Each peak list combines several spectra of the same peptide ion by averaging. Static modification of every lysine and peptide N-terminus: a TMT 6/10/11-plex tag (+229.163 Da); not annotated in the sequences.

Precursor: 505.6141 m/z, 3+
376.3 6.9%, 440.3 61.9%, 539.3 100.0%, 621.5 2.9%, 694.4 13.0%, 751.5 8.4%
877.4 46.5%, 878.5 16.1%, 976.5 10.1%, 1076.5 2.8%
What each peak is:
m/z 440.3: y3
m/z 539.3: y4
m/z 751.5: y6
m/z 376.3: y6++
m/z 877.4: b7
m/z 976.5: b8
m/z 621.5: y5-NH3
m/z 878.5: b7 isotope
Best candidate: GGFSDALVVHQR
Confidence in the match: probable
Modifications: only the fixed ones
Molecular formula: C64[13C]4H108N19[15N]O19
Monoisotopic mass: 1513.8204 Da

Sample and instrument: Biological source: Zea mays. Dissociation method: CID. Fragment tolerance: 0.5 m/z.